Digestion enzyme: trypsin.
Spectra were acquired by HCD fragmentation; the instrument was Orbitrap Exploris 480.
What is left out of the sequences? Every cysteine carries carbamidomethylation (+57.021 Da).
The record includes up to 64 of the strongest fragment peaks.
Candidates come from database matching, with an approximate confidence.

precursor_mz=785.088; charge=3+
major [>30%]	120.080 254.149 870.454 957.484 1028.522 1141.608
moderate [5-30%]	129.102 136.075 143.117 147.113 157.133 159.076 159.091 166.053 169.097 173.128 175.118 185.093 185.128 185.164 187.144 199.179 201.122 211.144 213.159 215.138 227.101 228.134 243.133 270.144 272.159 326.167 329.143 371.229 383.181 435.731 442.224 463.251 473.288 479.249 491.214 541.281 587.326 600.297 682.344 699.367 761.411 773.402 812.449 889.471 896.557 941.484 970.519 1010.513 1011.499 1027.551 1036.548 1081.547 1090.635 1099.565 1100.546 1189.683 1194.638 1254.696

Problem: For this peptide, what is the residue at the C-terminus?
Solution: The residue is arginine (R).

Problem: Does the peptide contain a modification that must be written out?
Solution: No modifications to list.

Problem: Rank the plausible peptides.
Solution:
1) ASLVNDVIEGTIIASPWNNLAR: 99%

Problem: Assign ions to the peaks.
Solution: 157.133 -> int IA-CO | 159.076 -> b2 | 159.091 -> Imm-W | 173.128 -> int SL-CO | 175.118 -> y1 | 185.093 -> int SP | 185.128 -> int IA | 185.164 -> int LV-CO | 187.144 -> int TI-CO | 201.122 -> int SL | 213.159 -> int LV | 215.138 -> int TI | 228.134 -> int NL | 243.133 -> int IE | 254.149 -> b3-H2O | 272.159 -> b3 | 329.143 -> int VND | 371.229 -> b4 | 435.731 -> y7++ | 473.288 -> y4 | 479.249 -> y8++ | 587.326 -> y5 | 600.297 -> b6 | 682.344 -> b7-NH3 | 699.367 -> b7 | 761.411 -> y21+++ | 773.402 -> y6 | 812.449 -> b8 | 870.454 -> y7 | 941.484 -> b9 | 957.484 -> y8 | 1010.513 -> y9-H2O | 1011.499 -> y9-NH3 | 1028.522 -> y9 | 1081.547 -> b11-H2O | 1099.565 -> b11 | 1141.608 -> y10 | 1194.638 -> b12-H2O | 1254.696 -> y11